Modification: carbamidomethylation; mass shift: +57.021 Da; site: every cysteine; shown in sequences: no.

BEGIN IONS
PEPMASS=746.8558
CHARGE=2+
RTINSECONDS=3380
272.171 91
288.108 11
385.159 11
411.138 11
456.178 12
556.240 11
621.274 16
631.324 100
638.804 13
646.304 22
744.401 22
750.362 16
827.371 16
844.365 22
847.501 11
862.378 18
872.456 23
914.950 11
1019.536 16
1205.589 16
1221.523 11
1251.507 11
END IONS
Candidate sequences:
  SEAGEFQLPFDPR	0.99
Modified residues: none | Chemical formula: C67H97N17O22 | Error: -1.6 ppm | Intensity explained: 63% | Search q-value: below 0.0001 | Protein match: Protein-glutamine gamma-glutamyltransferase K (Tgm1, Q9JLF6) | Location: 227-239 | Taxon: Mus musculus | Measured neutral mass: 1491.697 Da | Stretches of unproven order: S1-A3, G4-E5, P9-D11, P12-R13
Interpreted peaks:
y(2): 272.171
b(5)-H2O: 456.178
y(5): 631.324
y(6): 744.401
b(8): 862.378
y(7): 872.456
y(8): 1019.536
y(10): 1205.589
b(11): 1221.523

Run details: Origin (species): Mus musculus. Liver and kidney membrane fractions (crude and plasma membrane), digested and analysed on a TripleTOF 5600 in information-dependent acquisition mode. Enzymatic digestion was performed using trypsin. Instrument for these spectra: TripleTOF 5600.